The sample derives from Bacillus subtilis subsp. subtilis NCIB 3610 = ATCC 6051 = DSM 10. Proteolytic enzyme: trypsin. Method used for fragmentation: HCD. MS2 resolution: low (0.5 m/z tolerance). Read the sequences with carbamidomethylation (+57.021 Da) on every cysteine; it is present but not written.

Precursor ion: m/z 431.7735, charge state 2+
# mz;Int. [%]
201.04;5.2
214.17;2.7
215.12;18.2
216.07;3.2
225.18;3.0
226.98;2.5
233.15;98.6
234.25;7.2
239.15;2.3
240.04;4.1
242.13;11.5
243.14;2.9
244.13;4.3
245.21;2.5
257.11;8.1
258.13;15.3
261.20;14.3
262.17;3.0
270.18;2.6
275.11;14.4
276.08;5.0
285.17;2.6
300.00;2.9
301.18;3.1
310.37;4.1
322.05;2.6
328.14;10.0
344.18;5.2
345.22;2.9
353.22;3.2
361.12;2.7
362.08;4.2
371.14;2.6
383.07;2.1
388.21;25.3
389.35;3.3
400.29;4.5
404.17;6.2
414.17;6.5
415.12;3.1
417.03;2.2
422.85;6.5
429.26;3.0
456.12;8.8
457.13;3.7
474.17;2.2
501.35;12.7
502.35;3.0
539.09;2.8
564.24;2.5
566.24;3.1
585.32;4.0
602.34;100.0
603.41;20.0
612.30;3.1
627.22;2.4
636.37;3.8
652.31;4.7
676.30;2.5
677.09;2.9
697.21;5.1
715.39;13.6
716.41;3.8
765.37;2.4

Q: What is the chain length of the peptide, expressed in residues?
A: Its length is 7 residues.

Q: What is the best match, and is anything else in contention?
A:
1) FITLLQK, 0.99

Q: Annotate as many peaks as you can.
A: 275.11 y2, 388.21 y3, 501.35 y4, 602.34 y5, 715.39 y6, 261.20 b2, 362.08 b3, 257.11 y2-H2O, 258.13 y2-NH3, 585.32 y5-NH3, 344.18 b3-H2O, 233.15 a2, 389.35 y3 M+1, 502.35 y4 M+1, 603.41 y5 M+1